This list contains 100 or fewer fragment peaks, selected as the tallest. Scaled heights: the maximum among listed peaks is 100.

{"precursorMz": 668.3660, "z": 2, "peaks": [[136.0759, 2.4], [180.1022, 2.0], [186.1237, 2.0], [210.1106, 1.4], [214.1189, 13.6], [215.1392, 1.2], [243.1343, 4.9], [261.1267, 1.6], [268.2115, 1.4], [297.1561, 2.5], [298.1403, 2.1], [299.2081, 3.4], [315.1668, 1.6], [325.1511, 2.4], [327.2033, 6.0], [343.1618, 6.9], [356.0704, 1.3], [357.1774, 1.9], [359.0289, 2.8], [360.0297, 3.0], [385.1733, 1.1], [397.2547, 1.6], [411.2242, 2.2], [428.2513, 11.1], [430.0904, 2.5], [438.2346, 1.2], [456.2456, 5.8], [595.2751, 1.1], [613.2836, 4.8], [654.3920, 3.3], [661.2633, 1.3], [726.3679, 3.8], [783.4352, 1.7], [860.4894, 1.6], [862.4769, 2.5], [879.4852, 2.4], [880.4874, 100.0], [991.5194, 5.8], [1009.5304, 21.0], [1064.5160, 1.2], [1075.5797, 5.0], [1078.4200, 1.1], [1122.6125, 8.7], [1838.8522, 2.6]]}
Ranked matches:
1) GGVLEPEGTVEIK(+8.01) (prob. 99%)
Chemical formula: C52[13C]6H98N12[15N]2O21
Precursor error: +0.1 ppm
Bonds covered: 7 of 12
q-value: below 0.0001
Species: Homo sapiens
Measured neutral mass: 1334.717 Da
Marked peaks: 268.2115 y2; 397.2547 y3; 654.3920 y6; 783.4352 y7; 880.4874 y8; 1009.5304 y9; 1122.6125 y10; 214.1189 b3; 327.2033 b4; 456.2456 b5; 862.4769 y8-H2O; 991.5194 y9-H2O; 438.2346 b5-H2O; 186.1237 a3; 299.2081 a4; 428.2513 a5; 215.1392 internal LE-CO; 243.1343 internal LE; 385.1733 internal PEGT; 613.2836 internal PEGTVE

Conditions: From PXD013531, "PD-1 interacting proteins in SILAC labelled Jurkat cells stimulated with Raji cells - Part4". Biological source: Homo sapiens. The study identifies proteins that interact with PD-1 in Jurkat T cells expressing Twin-Strep-tagged PD-1 after contact with SILAC heavy-labelled Raji B cells, expressing or lacking PD-L1, that present the superantigen SEE. Cells were analysed before stimulation and after 2 min of stimulation, in three independent replicates. Sample conditions: strain: Jurkat T cells with heavy-labelled Raji B cells; material: PD-1-OST affinity-purified complexes from cell lysate; extract: Strep-Tactin affinity purification. enzyme=trypsin. Which instrument? Orbitrap Fusion Lumos. Processing: isotope clusters collapsed and converted to charge 1; other peaks left as measured.